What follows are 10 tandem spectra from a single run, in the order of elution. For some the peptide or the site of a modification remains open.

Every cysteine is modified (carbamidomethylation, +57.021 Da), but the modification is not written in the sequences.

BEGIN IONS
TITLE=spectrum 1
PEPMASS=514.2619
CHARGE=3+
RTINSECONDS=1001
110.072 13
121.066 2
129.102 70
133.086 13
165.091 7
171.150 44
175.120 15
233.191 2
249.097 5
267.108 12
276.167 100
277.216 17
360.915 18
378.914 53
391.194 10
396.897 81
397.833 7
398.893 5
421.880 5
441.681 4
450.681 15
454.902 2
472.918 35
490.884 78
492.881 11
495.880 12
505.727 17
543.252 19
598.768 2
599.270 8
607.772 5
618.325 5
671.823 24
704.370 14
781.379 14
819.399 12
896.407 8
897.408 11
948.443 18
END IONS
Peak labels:
175.120	y1 +R
276.167	y2 +T
391.194	y3 +D
704.370	y6 +ANK
819.399	y7 +D
948.443	y8 +E
543.252	y9^2+ +H
607.772	y10^2+ +E
671.823	y11^2+ +K
598.768	y10-H2O^2+
599.270	y10-NH3^2+
171.150	a2
110.072	Imm-H
Sequences that fit:
1. VVKEHEDANKDTR: 0.99
Chemical formula: C63H105N21O24; Calculated monoisotopic mass: 1539.7641 Da; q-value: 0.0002

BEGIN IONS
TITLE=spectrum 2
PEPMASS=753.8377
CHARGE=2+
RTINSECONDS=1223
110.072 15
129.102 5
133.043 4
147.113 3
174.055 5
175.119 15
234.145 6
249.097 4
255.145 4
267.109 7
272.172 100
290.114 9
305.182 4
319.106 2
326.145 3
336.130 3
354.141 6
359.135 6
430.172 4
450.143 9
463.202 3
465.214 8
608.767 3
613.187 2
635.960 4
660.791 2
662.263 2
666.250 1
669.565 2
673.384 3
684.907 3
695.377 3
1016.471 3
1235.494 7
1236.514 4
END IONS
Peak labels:
175.119	y1 +R
272.172	y2 +P
1016.471	y10
267.109	b2 +[Acetyl]-SH
354.141	b3 +S
662.263	b6 +HGN
1235.494	b12
255.145	y2-NH3
249.097	b2-H2O
336.130	b3-H2O
326.145	a3
110.072	Imm-H
Sequences that fit:
1. [Acetyl]-SHSHGNASSVNDPR: 0.90
Chemical formula: C59H91N23O24; Calculated monoisotopic mass: 1505.6607 Da; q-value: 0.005; From protein: Protein Asterix (At5g07960, Q9SD88)

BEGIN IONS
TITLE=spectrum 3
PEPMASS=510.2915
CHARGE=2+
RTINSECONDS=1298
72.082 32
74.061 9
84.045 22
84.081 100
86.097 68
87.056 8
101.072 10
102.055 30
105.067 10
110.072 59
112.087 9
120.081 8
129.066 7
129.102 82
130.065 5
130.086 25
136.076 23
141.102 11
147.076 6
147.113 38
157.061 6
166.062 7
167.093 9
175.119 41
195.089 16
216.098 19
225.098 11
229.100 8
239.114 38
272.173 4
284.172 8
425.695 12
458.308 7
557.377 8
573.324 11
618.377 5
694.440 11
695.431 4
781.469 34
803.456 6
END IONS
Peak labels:
175.119	y1 +R
458.308	y4 +VAL
557.377	y5 +V
694.440	y6 +H
781.469	y7 +S
239.114	b2 +TH
74.061	a1
72.082	Imm-V
86.097	Imm-L/I
110.072	Imm-H
112.087	Imm-R-NH3
Sequences that fit:
1. THSHVVALR: 0.99
Chemical formula: C44H74N16O12; Calculated monoisotopic mass: 1018.5672 Da; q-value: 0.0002

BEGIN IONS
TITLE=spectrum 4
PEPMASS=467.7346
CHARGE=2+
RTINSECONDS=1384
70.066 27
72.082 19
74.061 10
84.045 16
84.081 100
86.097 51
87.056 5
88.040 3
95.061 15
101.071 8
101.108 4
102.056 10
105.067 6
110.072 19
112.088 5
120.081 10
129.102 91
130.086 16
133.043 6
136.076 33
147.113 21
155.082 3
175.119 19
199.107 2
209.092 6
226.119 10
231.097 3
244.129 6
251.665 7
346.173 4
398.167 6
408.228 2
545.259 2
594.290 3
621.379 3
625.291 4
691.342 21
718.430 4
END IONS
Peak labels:
147.113	y1 +K
408.228	y3 +NF
594.290	y5 +AD
691.342	y6 +P
346.173	y6^2+
244.129	b2 +KD
129.102	y1-H2O
130.086	y1-NH3
226.119	b2-H2O
101.108	a1
398.167	int. PADN
70.066	Imm-P
84.081	Imm-K-NH3
87.056	Imm-N
88.040	Imm-D
120.081	Imm-F
Sequences that fit:
1. KDPADNFK: 0.98
Chemical formula: C41H63N11O14; Calculated monoisotopic mass: 933.4556 Da; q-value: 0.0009

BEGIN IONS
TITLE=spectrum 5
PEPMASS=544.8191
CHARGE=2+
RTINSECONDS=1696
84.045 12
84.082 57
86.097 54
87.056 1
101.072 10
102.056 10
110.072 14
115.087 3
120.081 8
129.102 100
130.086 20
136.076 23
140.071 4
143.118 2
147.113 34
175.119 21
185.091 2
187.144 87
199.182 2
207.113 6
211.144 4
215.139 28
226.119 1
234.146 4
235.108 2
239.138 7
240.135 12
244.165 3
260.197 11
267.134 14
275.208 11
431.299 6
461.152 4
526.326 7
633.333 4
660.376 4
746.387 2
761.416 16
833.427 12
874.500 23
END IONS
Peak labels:
147.113	y1 +K
275.208	y2 +K
431.299	y4 +GV
761.416	y7 +TND
874.500	y8 +L
215.139	b2 +TL
129.102	y1-H2O
130.086	y1-NH3
187.144	a2
84.082	Imm-K-NH3
86.097	Imm-L/I
87.056	Imm-N
Sequences that fit:
1. TLLTNDGVKK: 0.99
Chemical formula: C47H85N13O16; Calculated monoisotopic mass: 1087.6237 Da; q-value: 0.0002

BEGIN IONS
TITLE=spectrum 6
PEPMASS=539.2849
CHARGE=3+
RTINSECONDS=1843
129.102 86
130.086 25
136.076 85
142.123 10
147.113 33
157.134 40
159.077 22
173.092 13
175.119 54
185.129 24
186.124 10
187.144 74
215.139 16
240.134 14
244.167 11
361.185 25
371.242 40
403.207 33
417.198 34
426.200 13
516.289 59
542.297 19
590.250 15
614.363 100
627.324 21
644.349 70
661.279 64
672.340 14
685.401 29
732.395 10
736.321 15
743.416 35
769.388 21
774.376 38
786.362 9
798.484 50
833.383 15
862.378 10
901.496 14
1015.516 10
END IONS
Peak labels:
175.119	y1 +R
403.207	y3 +NN
516.289	y4 +L
644.349	y5 +Q
743.416	y6 +V
901.496	y8 +SA
215.139	b2 +LT
627.324	y5-NH3
187.144	a2
Sequences that fit:
1. LTEEKNSAVQLNNR: 0.99
Chemical formula: C66H114N22O25; Calculated monoisotopic mass: 1614.8325 Da; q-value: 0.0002; From protein: Vesicle-associated protein 1-2 (PVA12, Q9SHC8)

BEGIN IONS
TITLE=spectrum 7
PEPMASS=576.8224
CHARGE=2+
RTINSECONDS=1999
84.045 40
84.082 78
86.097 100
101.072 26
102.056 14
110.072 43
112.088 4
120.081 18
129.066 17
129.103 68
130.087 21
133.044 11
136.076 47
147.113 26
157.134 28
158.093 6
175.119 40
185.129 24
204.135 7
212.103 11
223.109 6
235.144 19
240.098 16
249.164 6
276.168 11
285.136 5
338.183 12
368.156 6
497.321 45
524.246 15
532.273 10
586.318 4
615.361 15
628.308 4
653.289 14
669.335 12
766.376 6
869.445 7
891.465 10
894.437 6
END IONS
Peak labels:
147.113	y1 +K
204.135	y2 +G
532.273	y6
669.335	y7 +H
869.445	y9 +SI
185.129	b2 +AL
129.103	y1-H2O
130.087	y1-NH3
157.134	a2
84.045	Imm-E-H2O
84.082	Imm-K-NH3
86.097	Imm-L/I
102.056	Imm-E
110.072	Imm-H
Sequences that fit:
1. ALVSIHGEAAGK: 0.99
Chemical formula: C50H85N15O16; Calculated monoisotopic mass: 1151.6299 Da; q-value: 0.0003; From protein: DUF21 domain-containing protein At4g14230 (CBSDUF2, Q4V3C7)
Probably co-isolated: EQQLEGEYR, 2+, precursor 576.27. Ions: y1 175.119, y2 338.183, y4 524.246, y5 653.289, y6 766.376, y7 894.437

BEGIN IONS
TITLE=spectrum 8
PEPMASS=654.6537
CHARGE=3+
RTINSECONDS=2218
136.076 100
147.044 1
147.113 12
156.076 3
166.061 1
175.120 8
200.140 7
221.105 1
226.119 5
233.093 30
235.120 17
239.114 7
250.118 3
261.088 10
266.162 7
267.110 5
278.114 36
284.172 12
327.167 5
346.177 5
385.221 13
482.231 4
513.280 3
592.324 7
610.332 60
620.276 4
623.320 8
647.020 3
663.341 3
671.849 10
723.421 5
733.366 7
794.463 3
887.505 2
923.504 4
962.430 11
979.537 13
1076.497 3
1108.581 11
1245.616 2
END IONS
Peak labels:
147.113	y1 +K
284.172	y2 +H
385.221	y3 +T
513.280	y4 +Q
610.332	y5 +P
723.421	y6 +L
794.463	y7 +A
979.537	y9 +GQ
1108.581	y10 +E
623.320	y11^2+ +H
671.849	y12^2+ +P
278.114	b2 +YN
620.276	b5 +IDN
266.162	y2-H2O
592.324	y5-H2O
663.341	y12-NH3^2+
261.088	b2-NH3
250.118	a2
221.105	int. TH-H2O
226.119	int. PQ
235.120	int. PH
239.114	int. TH
267.110	int. HE
327.167	int. PQT
136.076	Imm-Y
Sequences that fit:
1. YNIDNPHEGQALPQTHK: 0.99
Chemical formula: C85H128N26O28; Calculated monoisotopic mass: 1960.9391 Da; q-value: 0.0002

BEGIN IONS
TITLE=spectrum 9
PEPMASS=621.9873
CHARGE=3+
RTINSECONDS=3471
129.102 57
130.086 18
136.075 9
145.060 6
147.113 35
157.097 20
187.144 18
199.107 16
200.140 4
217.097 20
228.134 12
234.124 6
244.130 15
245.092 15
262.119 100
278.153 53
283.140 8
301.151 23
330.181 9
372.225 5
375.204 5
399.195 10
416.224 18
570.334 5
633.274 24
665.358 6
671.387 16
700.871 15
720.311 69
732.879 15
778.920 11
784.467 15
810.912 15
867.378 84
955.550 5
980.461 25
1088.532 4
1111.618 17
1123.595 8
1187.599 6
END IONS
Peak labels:
147.113	y1 +K
278.153	y2 +M
732.879	y13^2+
810.912	y15^2+ +GV
145.060	b2 +SG
244.130	b3 +V
301.151	b4 +G
129.102	y1-H2O
130.086	y1-NH3
700.871	y13-CH4SO^2+
778.920	y15-CH4SO^2+
283.140	b4-H2O
228.134	int. GVA
Sequences that fit:
1. SGVGVASM[Oxidation]GVMRPELVMK: 0.55
2. SGVGVASMGVM[Oxidation]RPELVMK: 0.35
The peaks do not settle the modification site.

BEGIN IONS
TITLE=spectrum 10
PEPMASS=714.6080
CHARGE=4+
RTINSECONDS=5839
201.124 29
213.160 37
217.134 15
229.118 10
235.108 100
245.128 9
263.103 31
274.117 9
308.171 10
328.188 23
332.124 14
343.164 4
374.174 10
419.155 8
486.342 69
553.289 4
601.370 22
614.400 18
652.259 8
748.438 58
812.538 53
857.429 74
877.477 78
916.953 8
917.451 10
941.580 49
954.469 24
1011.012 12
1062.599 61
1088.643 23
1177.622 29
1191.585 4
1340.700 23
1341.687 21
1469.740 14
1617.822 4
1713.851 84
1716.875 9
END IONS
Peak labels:
486.342	y4
601.370	y5 +D
748.438	y6 +F
877.477	y7 +E
1062.599	y9 +GK
1177.622	y10 +D
1340.700	y11 +Y
1469.740	y12 +E
1713.851	y14 +PF
857.429	y14^2+
954.469	y16^2+ +GH
1011.012	y17^2+ +I
213.160	b2 +LV
328.188	b3 +D
916.953	y15-H2O^2+
917.451	y15-NH3^2+
201.124	int. DL-CO
217.134	int. PF-CO
229.118	int. DL
235.108	int. FS
245.128	int. PF
263.103	int. DF
274.117	int. SW
308.171	int. IGH
374.174	int. PFE
652.259	int. PFEYD
Sequences that fit:
1. LVDFSSWIGHPFEYDGKEFDLVVR: 0.99
Chemical formula: C135H191N31O38; Calculated monoisotopic mass: 2854.3966 Da; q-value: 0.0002

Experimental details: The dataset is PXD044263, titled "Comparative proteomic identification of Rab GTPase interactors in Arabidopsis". Sampled organism(s): Arabidopsis thaliana. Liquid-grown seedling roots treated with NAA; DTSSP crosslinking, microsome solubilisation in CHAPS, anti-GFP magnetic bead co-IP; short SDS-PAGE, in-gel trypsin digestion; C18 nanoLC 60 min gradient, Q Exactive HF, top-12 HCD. Sample conditions: strain: Col-0; material: roots; treatment: naphthyl acetic acid; dose: 5 µM; time: 3 days after treatment (17 days growth); medium: 0.3x Murashige and Skoog, 1% sucrose, liquid; extract: anti-GFP co-immunoprecipitation of crosslinked microsomes. Digested with trypsin.